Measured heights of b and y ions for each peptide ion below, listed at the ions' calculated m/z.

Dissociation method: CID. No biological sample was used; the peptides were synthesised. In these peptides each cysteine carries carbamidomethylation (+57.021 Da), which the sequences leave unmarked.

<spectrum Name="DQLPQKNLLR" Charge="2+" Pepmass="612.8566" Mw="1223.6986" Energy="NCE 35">
<mz>175.119 244.093 288.203 357.177 401.287 434.772 491.314 515.330 555.343 582.288 643.425 771.484 868.536 981.620 1050.594</mz>
<i>1 27 2 7 2 41 27 10 60 1 8 4 100 8 3</i>
<ann>"y1" "b2" "y2" "b3" "y3" "y7++" "y8++" "y4" "y9++" "b5" "y5" "y6" "y7" "y8" "b9"</ann>
</spectrum>

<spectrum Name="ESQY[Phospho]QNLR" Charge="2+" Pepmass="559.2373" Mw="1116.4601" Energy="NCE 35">
<mz>175.119 217.082 288.203 345.140 402.246 451.200 494.716 530.305 588.170 716.229 773.334 830.272 901.393 943.356</mz>
<i>27 1 31 2 81 98 9 86 4 2 100 2 6 5</i>
<ann>"y1" "b2" "y2" "b3" "y3" "y6++" "y7++" "y4" "b4" "b5" "y5" "b6" "y6" "b7"</ann>
</spectrum>

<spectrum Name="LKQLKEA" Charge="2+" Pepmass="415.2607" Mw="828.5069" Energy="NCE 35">
<mz>219.098 242.186 306.216 347.193 358.719 370.245 460.277 483.329 588.335 611.424 716.430 740.466</mz>
<i>5 41 4 21 32 100 23 18 76 19 7 4</i>
<ann>"y2" "b2" "b5++" "y3" "y6++" "b3" "y4" "b4" "y5" "b5" "y6" "b6"</ann>
</spectrum>

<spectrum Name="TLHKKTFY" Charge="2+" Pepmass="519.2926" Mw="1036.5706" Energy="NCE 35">
<mz>182.081 215.139 329.150 352.198 412.227 428.756 468.769 480.293 558.292 608.388 686.387 709.436 823.446 856.504</mz>
<i>3 3 4 8 100 21 6 4 5 3 14 3 14 2</i>
<ann>"y1" "b2" "y2" "b3" "y6++" "b7++" "y7++" "b4" "y4" "b5" "y5" "b6" "y6" "b7"</ann>
</spectrum>

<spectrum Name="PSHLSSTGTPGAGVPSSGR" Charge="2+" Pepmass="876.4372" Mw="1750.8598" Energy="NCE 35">
<mz>322.151 435.235 503.257 522.267 602.326 609.299 659.347 673.839 710.347 730.384 767.368 784.395 787.406 789.381 827.911 868.416 884.458 965.469 985.506 1022.490 1042.528 1093.527 1143.575 1150.549 1230.607 1249.617 1317.639 1430.723 1520.734 1577.755</mz>
<i>3 9 75 9 5 5 17 1 12 4 9 26 6 2 6 44 100 2 14 3 37 13 19 4 21 68 45 14 2 1</i>
<ann>"b3" "b4" "y5" "b5" "y6" "b6" "y7" "b15++" "b7" "y8" "b8" "y17++" "y9" "b18++" "y18++" "b9" "y10" "b10" "y11" "b11" "y12" "b12" "y13" "b13" "y14" "b14" "y15" "y16" "b17" "b18"</ann>
</spectrum>

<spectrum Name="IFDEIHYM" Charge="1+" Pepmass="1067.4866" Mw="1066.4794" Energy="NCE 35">
<mz>450.181 505.229 563.265 618.313 692.307 755.372 807.334 918.436</mz>
<i>24 5 4 4 4 56 4 100</i>
<ann>"y3" "b4" "y4" "b5" "y5" "b6" "y6" "b7"</ann>
</spectrum>